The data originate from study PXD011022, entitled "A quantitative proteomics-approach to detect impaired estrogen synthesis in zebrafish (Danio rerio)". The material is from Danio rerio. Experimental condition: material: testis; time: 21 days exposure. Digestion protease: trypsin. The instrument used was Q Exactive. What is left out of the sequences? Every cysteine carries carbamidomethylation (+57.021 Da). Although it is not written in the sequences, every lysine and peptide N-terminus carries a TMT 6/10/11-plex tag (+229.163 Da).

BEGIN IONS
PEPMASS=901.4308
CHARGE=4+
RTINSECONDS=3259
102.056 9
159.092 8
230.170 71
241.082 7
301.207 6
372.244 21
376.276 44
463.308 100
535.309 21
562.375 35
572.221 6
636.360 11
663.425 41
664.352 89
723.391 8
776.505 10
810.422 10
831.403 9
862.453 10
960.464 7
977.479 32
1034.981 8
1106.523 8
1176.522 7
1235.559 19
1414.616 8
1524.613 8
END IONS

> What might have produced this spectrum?
#1 AAYEPTDEECEWKQDEEEELTVSK | high, 99%

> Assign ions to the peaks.
102.056: immonium E, 159.092: immonium W, 230.170: cleaved tag, 301.207: b1, 372.244: b2, 376.276: y1, 463.308: y2, 535.309: b3, 562.375: y3, 572.221: int PTDEE, 636.360: a4, 663.425: y4, 664.352: b4, 776.505: y5, 862.453: b6, 977.479: b7, 1106.523: b8, 1235.559: b9

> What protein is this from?
Nucleosome assembly protein 1-like 1 isoform X2 (nap1l1, A0A8M9PH16), residues 122 to 145.

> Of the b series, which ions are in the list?
b1, b2, b3, b4, b6, b7, b8 and b9.

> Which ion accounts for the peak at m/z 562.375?
The signal at m/z 562.375 corresponds to y3, namely the last 3 residues (VSK), charge 1+.